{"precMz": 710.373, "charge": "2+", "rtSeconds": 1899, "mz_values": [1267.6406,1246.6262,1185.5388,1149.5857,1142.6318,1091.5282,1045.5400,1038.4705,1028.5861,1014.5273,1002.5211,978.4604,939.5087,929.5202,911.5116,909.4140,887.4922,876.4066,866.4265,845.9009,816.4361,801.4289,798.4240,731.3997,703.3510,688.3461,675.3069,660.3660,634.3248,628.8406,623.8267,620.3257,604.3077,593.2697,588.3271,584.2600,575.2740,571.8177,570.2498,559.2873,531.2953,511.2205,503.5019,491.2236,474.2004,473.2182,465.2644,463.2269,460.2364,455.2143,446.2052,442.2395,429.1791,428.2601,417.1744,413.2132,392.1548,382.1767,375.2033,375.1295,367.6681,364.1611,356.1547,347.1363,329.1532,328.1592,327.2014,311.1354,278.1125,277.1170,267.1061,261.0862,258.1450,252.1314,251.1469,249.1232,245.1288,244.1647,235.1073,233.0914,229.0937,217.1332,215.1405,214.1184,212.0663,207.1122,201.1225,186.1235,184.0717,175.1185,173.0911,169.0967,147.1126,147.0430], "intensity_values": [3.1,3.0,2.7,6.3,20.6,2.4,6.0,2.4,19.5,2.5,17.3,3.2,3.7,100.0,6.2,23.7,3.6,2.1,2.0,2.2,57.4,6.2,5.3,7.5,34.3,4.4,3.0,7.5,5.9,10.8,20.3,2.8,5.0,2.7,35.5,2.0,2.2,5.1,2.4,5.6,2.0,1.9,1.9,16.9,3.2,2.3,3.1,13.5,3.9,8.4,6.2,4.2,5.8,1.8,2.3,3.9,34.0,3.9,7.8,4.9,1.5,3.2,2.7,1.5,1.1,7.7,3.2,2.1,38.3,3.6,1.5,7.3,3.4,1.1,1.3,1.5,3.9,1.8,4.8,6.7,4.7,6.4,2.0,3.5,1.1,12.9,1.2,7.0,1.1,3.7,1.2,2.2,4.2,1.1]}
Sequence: YNNVLLDGRPMK
Conf.: 99%
Modifications: none; Calculated monoisotopic mass: 1418.7340 Da; Matched intensity: 64%; Bond coverage: 9 of 11; Neutral mass: 1418.731 Da; Order not fixed by the main ion series: G8-R9, P10-M11
Matched peaks: y1 = 147.1126, y3 = 375.2033, y5 = 588.3271, y6 = 703.3510, y7 = 816.4361, y8 = 929.5202, y8++ = 465.2644, y9 = 1028.5861, y10 = 1142.6318, y10++ = 571.8177, y11++ = 628.8406, b2 = 278.1125, b3 = 392.1548, b4 = 491.2236, b5 = 604.3077, b9 = 1045.5400, y7-H2O = 798.4240, y8-H2O = 911.5116, y11-NH3++ = 620.3257, b2-NH3 = 261.0862, b3-NH3 = 375.1295, b4-NH3 = 474.2004, a3 = 364.1611, a4 = 463.2269, internal NV-CO = 186.1235, internal NV = 214.1184, internal NN = 229.0937, internal NVL = 327.2014, internal NNV = 328.1592, internal DGR = 329.1532, internal LDGR = 442.2395

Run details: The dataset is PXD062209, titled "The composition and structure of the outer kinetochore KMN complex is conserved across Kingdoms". The biological material was derived from Arabidopsis thaliana. Sample conditions: material: cell suspension culture; extract: GSrhino affinity purification, on-bead digest. Digestion protease: trypsin. Acquisition instrument: Q Exactive.